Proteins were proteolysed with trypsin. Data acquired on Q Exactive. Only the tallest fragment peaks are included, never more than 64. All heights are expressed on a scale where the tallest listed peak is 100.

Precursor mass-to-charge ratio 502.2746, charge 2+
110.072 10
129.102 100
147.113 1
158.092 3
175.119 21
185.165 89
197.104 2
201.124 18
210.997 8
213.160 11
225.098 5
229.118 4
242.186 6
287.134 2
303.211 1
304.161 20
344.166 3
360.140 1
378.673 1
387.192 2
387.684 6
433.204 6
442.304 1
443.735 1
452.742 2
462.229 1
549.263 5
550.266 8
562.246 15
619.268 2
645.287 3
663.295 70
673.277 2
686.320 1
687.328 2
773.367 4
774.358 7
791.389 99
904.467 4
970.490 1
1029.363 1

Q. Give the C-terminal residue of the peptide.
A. The residue is arginine (R).

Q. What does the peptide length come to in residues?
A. The peptide has 8 residues.

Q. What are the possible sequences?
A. VIKTEEER 0.99

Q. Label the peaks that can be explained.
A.
158.092	y1-NH3+
175.119	y1+
185.165	a2+
213.160	b2+
242.186	int IK
287.134	y2-NH3+
304.161	y2+
360.140	int TEE
387.192	y6-H2O++
387.684	y6-NH3++
433.204	y3+
442.304	b4+
443.735	y7-H2O++
452.742	y7++
562.246	y4+
645.287	y5-H2O+
663.295	y5+
774.358	y6-NH3+
791.389	y6+
904.467	y7+

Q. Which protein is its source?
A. Alanine--tRNA ligase (alaS, O34526), residues 353 to 360.

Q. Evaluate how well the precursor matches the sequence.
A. From the calculated m/z, 502.2746, an error of +0.1 ppm follows.

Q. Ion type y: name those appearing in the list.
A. y1, y2, y3, y4, y5, y6 and y7.

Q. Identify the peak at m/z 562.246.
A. At m/z 562.246 the ion is y4+, which denotes the last 4 residues (EEER), charge 1+.